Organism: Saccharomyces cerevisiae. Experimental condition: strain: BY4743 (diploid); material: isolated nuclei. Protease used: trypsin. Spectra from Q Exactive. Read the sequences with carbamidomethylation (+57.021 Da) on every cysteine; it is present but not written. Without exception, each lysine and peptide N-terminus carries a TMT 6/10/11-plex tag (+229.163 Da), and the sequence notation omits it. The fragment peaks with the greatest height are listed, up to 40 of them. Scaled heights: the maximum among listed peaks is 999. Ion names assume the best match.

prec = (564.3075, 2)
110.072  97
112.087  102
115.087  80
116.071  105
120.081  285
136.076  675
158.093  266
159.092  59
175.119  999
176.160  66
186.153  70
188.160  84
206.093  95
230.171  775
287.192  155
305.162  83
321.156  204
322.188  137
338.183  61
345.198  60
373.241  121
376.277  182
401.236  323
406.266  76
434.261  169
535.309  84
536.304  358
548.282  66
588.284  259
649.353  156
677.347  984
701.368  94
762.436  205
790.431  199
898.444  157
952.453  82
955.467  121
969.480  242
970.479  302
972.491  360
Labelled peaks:
175.119,y1+
677.347,b4+
230.171,intact tag
136.076,imm(Y)
120.081,imm(F)
158.093,y1-NH3+
762.436,a5+
321.156,y2-NH3+
790.431,b5+
434.261,b2+
649.353,a4+
287.192,b1+
112.087,imm(R-NH3)
535.309,a3+
406.266,a2+
548.282,y4-NH3+
338.183,y2+
Peptide: GFENIYR
Certainty: 98%
Lower-ranked matches: none
Molecular formula: C49[13C]4H79N12[15N]O14
Theoretical neutral mass: 1126.5974 Da
Mass error: +2.7 ppm
Bond coverage: 5 of 6
From protein: Aspartate aminotransferase, mitochondrial (AAT1, Q01802)
Specificity: one end was not made by the enzyme